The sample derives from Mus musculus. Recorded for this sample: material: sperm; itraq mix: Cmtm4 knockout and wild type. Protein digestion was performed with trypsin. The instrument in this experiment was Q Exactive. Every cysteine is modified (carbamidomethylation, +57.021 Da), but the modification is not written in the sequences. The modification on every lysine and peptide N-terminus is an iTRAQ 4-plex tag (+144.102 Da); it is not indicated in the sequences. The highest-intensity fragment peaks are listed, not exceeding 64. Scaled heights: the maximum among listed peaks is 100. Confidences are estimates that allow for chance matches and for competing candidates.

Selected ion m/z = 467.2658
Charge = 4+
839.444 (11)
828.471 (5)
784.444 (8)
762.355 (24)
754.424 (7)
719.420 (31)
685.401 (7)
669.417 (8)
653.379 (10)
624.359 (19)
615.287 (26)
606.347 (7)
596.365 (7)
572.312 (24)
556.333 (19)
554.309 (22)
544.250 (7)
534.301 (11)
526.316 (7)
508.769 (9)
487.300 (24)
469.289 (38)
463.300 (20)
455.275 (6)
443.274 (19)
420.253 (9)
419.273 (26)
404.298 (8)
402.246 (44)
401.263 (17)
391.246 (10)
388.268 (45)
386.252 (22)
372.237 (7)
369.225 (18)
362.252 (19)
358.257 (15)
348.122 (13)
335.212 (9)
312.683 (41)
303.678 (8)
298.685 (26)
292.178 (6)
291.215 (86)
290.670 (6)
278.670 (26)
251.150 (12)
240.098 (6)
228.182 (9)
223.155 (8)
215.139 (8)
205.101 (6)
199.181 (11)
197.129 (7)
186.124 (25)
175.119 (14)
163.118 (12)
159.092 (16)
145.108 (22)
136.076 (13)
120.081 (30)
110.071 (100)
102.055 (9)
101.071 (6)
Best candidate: AGLTHIITMDLHQK, possible, 50%; alternatively AGLTHLITMDLHQK, possible, 50%
Leucine and isoleucine cannot be told apart here.
Peaks accounted for for the first candidate: immonium Q at 101.071; immonium H at 110.071; whole tag at 145.108; int(LT-H2O) at 197.129; int(LT) at 215.139; int(HI-CO) at 223.155; int(HI) at 251.150; y3 2+ at 278.670; y1 at 291.215; b5-H2O 2+ at 303.678; b5 2+ at 312.683; y4 2+ at 335.212; int(TMD) at 348.122; a3 at 358.257; b6 2+ at 369.225; b3 at 386.252; y2-H2O at 401.263; y2-NH3 at 402.246; y2 at 419.273; b4-H2O at 469.289; b4 at 487.300; y7 2+ at 508.769; y3 at 556.333; a5 at 596.365; b5-H2O at 606.347; b5 at 624.359; y4 at 669.417; y5 at 784.444